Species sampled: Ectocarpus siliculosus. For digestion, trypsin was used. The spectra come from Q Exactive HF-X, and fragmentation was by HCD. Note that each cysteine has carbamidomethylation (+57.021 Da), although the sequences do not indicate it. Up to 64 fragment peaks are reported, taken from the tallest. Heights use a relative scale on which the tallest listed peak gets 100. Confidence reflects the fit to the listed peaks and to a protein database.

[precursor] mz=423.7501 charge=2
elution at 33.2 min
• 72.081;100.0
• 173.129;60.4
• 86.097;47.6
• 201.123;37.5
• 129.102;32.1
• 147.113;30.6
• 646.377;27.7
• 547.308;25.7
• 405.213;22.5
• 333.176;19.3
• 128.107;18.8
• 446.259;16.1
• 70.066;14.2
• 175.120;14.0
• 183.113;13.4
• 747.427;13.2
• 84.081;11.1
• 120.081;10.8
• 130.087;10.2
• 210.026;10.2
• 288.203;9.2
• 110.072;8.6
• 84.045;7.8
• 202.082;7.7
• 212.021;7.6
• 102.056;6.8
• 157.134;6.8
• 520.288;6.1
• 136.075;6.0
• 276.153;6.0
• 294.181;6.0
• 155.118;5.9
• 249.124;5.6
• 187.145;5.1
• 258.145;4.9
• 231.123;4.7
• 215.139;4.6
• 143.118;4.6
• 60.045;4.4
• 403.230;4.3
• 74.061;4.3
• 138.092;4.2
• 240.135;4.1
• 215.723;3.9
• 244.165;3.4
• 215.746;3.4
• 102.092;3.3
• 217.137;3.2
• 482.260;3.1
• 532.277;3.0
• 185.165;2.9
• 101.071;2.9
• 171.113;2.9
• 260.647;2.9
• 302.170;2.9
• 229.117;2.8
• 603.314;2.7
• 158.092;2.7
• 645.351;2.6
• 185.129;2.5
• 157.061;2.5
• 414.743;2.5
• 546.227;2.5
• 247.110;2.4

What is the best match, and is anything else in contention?
VTVTIGEK
Conf.: near certain, 99%

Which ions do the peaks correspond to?
- imm. V, 72.081
- imm. T, 74.061
- imm. E-18, 84.045
- imm. K-17, 84.081
- imm. L/I, 86.097
- imm. E, 102.056
- y1-18, 129.102
- y1-17, 130.087
- int IG-28, 143.118
- y1, 147.113
- int IG, 171.113
- a2, 173.129
- b2-18, 183.113
- int TI-28, 187.145
- b2, 201.123
- int TI, 215.139
- y2-18, 258.145
- y2, 276.153
- int TVT, 302.170
- y3, 333.176
- parent-18(2+), 414.743
- y4, 446.259
- y5, 547.308
- y6, 646.377
- y7, 747.427